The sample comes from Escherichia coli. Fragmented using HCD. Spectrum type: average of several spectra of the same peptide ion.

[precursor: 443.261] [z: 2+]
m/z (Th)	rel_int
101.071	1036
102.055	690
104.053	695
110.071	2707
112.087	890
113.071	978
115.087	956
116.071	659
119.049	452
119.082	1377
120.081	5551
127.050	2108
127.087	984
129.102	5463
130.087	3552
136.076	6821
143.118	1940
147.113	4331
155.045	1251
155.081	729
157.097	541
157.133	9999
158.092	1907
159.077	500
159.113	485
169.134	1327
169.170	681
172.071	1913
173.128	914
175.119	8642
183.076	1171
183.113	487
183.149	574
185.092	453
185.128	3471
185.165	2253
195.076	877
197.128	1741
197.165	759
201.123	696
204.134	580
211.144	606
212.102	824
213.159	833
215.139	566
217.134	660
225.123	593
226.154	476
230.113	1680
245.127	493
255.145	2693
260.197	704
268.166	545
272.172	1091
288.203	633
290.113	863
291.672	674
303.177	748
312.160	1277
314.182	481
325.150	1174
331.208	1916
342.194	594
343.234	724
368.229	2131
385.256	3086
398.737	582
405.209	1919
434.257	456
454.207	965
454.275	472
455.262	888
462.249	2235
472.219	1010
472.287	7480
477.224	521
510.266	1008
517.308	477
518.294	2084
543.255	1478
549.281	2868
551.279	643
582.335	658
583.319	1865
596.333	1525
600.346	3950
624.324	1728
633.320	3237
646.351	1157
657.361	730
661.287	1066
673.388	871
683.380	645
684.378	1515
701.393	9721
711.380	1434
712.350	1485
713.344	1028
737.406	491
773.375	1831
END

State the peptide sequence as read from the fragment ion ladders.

The uncharged mass of the precursor at m/z 443.261 (2+) is 884.507 Da.

The y ladder begins at 19.018 (water plus a proton) and is read from the C-terminus:
y1 175.119: +156.101 = R
y2 288.203: +113.084 = L/I
y3 385.256: +97.053 = P
y4 472.287: +87.031 = S
y5 600.346: +128.059 = Q
y6 701.393: +101.047 = T
Spacing between the final y ion and MH+: 184.12 = a mass that would fit A + L/I

What the steps support is [gap 184.12]TQSPLR; they leave the rest open. L stands for leucine or isoleucine, which have the same mass.

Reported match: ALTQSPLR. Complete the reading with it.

- AL: calculated 184.121, observed 184.12
Its calculated mass is 884.508 Da, and the precursor gives 884.507.

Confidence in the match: near certain, 99%
Peak annotations:
  175.119 y1
  288.203 y2
  385.256 y3
  472.287 y4
  600.346 y5
  701.393 y6
  185.128 b2
  158.092 y1-NH3
  368.229 y3-NH3
  454.275 y4-H2O
  455.262 y4-NH3
  582.335 y5-H2O
  583.319 y5-NH3
  291.672 y5-H2O²⁺
  683.380 y6-H2O
  342.194 y6-H2O²⁺
  398.737 y7-H2O²⁺
  268.166 b3-H2O
  157.133 a2
  434.257 parent-H2O²⁺
  101.071 imm(Q)
  112.087 imm(R-NH3)